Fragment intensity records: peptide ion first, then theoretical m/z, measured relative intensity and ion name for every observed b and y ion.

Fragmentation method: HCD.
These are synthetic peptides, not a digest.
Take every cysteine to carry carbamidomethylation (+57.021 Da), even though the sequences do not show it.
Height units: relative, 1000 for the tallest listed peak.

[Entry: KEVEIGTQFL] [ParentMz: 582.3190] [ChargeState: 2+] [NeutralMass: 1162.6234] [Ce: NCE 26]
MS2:
132.102, int 174 = y_1
258.145, int 20 = b_2
279.170, int 547 = y_2
357.213, int 72 = b_3
379.208, int 46 = b_7^2+
407.229, int 47 = y_3
443.237, int 60 = b_8^2+
486.256, int 123 = b_4
508.277, int 30 = y_4
516.772, int 119 = b_9^2+
565.298, int 80 = y_5
599.340, int 365 = b_5
656.361, int 98 = b_6
678.382, int 75 = y_6
757.409, int 137 = b_7
807.425, int 25 = y_7
885.468, int 1000 = b_8
906.493, int 6 = y_8
1032.536, int 263 = b_9
$$$$

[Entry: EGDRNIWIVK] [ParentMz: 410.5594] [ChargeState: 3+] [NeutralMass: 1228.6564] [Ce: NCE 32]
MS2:
147.113, int 983 = y_1
180.136, int 15 = y_3^2+
187.071, int 5 = b_2
246.181, int 1000 = y_2
273.176, int 102 = y_4^2+
359.265, int 561 = y_3
458.199, int 44 = b_4
464.790, int 9 = y_7^2+
522.303, int 20 = y_8^2+
545.345, int 543 = y_4
550.814, int 52 = y_9^2+
572.242, int 133 = b_5
685.326, int 82 = b_6
871.406, int 28 = b_7
$$$$

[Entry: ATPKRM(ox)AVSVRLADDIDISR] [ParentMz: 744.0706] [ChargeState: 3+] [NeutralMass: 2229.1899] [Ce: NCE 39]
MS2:
173.092, int 108 = b_2
175.119, int 784 = y_1
262.151, int 110 = y_2
375.235, int 1000 = y_3
490.262, int 76 = y_4
554.341, int 50 = b_5
603.346, int 420 = y_5
636.849, int 36 = y_11^2+
680.365, int 83 = y_12^2+
718.373, int 382 = y_6
729.899, int 48 = y_13^2+
756.919, int 50 = b_14^2+
765.418, int 178 = y_14^2+
814.433, int 60 = b_15^2+
833.400, int 126 = y_7
904.437, int 232 = y_8
928.488, int 85 = b_17^2+
1017.521, int 190 = y_9
$$$$

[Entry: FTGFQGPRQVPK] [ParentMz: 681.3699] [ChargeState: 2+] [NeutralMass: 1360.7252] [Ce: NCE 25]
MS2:
244.166, int 726 = y_2
528.801, int 38 = y_9^2+
557.312, int 201 = y_10^2+
581.272, int 60 = b_5
607.836, int 112 = y_11^2+
781.468, int 171 = y_7
909.526, int 43 = y_8
1019.506, int 39 = b_9
1113.616, int 45 = y_10
1118.574, int 1000 = b_10
$$$$

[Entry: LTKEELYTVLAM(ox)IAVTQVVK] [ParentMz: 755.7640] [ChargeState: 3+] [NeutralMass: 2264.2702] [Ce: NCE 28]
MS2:
147.113, int 166 = y_1
173.128, int 66 = y_3^2+
215.139, int 74 = b_2
246.181, int 107 = y_2
345.250, int 31 = y_3
472.277, int 20 = b_4
473.308, int 108 = y_4
489.761, int 73 = b_8^2+
502.794, int 147 = y_9^2+
538.313, int 82 = y_10^2+
539.295, int 155 = b_9^2+
574.356, int 272 = y_5
594.855, int 29 = y_11^2+
595.837, int 170 = b_10^2+
601.319, int 79 = b_5
631.356, int 139 = b_11^2+
644.389, int 22 = y_12^2+
673.424, int 459 = y_6
704.873, int 124 = b_12^2+
714.403, int 95 = b_6
744.461, int 1000 = y_7
796.934, int 24 = b_14^2+
846.468, int 68 = b_15^2+
857.545, int 432 = y_8
877.467, int 140 = b_7
978.514, int 182 = b_8
1004.581, int 455 = y_9
1075.618, int 419 = y_10
1076.600, int 187 = y_19^2+
1077.583, int 379 = b_9
1188.702, int 128 = y_11
1190.667, int 121 = b_10
1261.704, int 81 = b_11
1408.739, int 76 = b_12
$$$$

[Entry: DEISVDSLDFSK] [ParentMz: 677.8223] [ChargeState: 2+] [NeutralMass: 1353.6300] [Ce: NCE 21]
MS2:
147.113, int 18 = y_1
234.145, int 61 = y_2
245.077, int 804 = b_2
358.161, int 355 = b_3
381.213, int 55 = y_3
445.193, int 150 = b_4
455.729, int 10 = y_8^2+
496.240, int 79 = y_4
499.245, int 12 = y_9^2+
544.261, int 31 = b_5
555.787, int 347 = y_10^2+
609.324, int 36 = y_5
620.309, int 5 = y_11^2+
659.288, int 37 = b_6
696.356, int 109 = y_6
746.320, int 18 = b_7
811.383, int 517 = y_7
859.404, int 12 = b_8
910.452, int 272 = y_8
974.431, int 12 = b_9
997.484, int 1000 = y_9
1110.568, int 246 = y_10
1121.500, int 12 = b_10
1208.532, int 6 = b_11
$$$$

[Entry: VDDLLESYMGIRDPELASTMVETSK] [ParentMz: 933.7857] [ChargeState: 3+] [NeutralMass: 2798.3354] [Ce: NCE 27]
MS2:
147.113, int 26 = y_1
215.103, int 86 = b_2
234.145, int 33 = y_2
330.130, int 524 = b_3
335.193, int 95 = y_3
398.199, int 29 = y_7^2+
443.214, int 229 = b_4
464.235, int 56 = y_4
556.298, int 151 = b_5
563.304, int 56 = y_5
646.824, int 63 = y_12^2+
685.340, int 91 = b_6
694.344, int 45 = y_6
704.337, int 26 = y_13^2+
754.359, int 62 = b_13^2+
772.372, int 43 = b_7
782.388, int 246 = y_14^2+
795.392, int 52 = y_7
838.930, int 62 = y_15^2+
867.441, int 428 = y_16^2+
882.424, int 162 = y_8
932.961, int 320 = y_17^2+
953.461, int 182 = y_9
1014.492, int 306 = y_18^2+
1058.008, int 814 = y_19^2+
1122.530, int 1000 = y_20^2+
1179.072, int 631 = y_21^2+
1235.614, int 121 = y_22^2+
1236.582, int 61 = b_11
1292.640, int 115 = y_12
1293.127, int 112 = y_23^2+
1350.641, int 79 = y_24^2+
1407.667, int 32 = y_13
$$$$

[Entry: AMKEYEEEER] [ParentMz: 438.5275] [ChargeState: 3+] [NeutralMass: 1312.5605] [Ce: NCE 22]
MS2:
175.119, int 81 = y_1
203.085, int 130 = b_2
281.627, int 38 = y_4^2+
304.162, int 180 = y_2
312.147, int 23 = b_5^2+
331.180, int 12 = b_3
346.148, int 10 = y_5^2+
376.668, int 116 = b_6^2+
427.680, int 9 = y_6^2+
433.204, int 423 = y_3
441.189, int 70 = b_7^2+
460.222, int 37 = b_4
505.710, int 9 = b_8^2+
556.249, int 1000 = y_8^2+
562.247, int 563 = y_4
621.769, int 604 = y_9^2+
623.286, int 143 = b_5
691.289, int 78 = y_5
752.328, int 105 = b_6
854.353, int 39 = y_6
881.371, int 23 = b_7
983.395, int 63 = y_7
$$$$

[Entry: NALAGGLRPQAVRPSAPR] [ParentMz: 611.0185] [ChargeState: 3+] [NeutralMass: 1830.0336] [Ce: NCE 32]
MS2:
175.119, int 259 = y_1
186.087, int 1000 = b_2
299.171, int 712 = b_3
370.208, int 97 = b_4
527.294, int 519 = y_5
539.809, int 477 = y_10^2+
617.860, int 30 = y_11^2+
652.881, int 441 = b_13^2+
701.407, int 106 = b_14^2+
731.423, int 452 = y_14^2+
753.437, int 104 = b_8
766.942, int 938 = y_15^2+
780.442, int 87 = b_16^2+
823.484, int 435 = y_16^2+
828.968, int 215 = b_17^2+
850.489, int 82 = b_9
$$$$

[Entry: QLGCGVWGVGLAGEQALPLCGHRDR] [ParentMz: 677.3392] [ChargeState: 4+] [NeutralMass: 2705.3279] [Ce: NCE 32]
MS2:
175.119, int 173 = y_1
214.114, int 28 = y_5^3+
242.150, int 56 = b_2
290.146, int 17 = y_2
299.171, int 34 = b_3
505.751, int 215 = y_8^2+
562.293, int 115 = y_9^2+
597.812, int 199 = y_10^2+
615.292, int 125 = b_6
661.841, int 221 = y_11^2+
726.362, int 110 = y_12^2+
754.873, int 1000 = y_13^2+
790.392, int 661 = y_14^2+
801.371, int 36 = b_7
803.395, int 26 = y_22^3+
822.402, int 27 = y_23^3+
846.934, int 109 = y_15^2+
858.393, int 165 = b_8
875.444, int 536 = y_16^2+
924.979, int 62 = y_17^2+
953.489, int 141 = y_18^2+
957.461, int 43 = b_9
1014.483, int 137 = b_10
$$$$

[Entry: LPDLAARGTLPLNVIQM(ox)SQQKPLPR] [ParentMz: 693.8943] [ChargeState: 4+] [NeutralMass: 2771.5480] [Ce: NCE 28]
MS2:
175.119, int 116 = y_1
211.144, int 899 = b_2
272.172, int 159 = y_2
326.171, int 294 = b_3
385.256, int 53 = y_3
439.255, int 196 = b_4
447.915, int 69 = y_11^3+
448.253, int 312 = b_9^2+
482.309, int 380 = y_4
504.795, int 274 = b_10^2+
553.322, int 313 = b_11^2+
588.998, int 720 = y_15^3+
609.864, int 139 = b_12^2+
614.827, int 454 = y_10^2+
626.693, int 91 = y_16^3+
660.375, int 150 = y_17^3+
666.885, int 277 = b_13^2+
671.369, int 832 = y_11^2+
716.420, int 179 = b_14^2+
720.903, int 310 = y_12^2+
755.095, int 119 = y_20^3+
777.925, int 736 = y_13^2+
778.774, int 254 = y_21^3+
816.469, int 401 = y_22^3+
834.467, int 292 = y_14^2+
834.468, int 292 = b_23^3+
854.811, int 1000 = y_23^3+
882.993, int 514 = y_15^2+
887.162, int 922 = y_24^3+
895.500, int 338 = b_9
953.553, int 254 = y_8
1008.584, int 424 = b_10
$$$$

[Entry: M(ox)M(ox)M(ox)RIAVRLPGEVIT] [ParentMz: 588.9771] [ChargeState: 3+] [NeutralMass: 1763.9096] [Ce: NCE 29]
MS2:
120.066, int 271 = y_1
233.150, int 138 = y_2
295.078, int 2 = b_2
332.218, int 2 = y_3
356.153, int 5 = b_5^2+
391.672, int 4 = b_6^2+
519.256, int 9 = b_8^2+
575.798, int 10 = b_9^2+
615.335, int 3 = y_6
652.835, int 11 = b_11^2+
717.357, int 905 = b_12^2+
766.891, int 1000 = b_13^2+
809.444, int 93 = y_14^2+
823.433, int 210 = b_14^2+
$$$$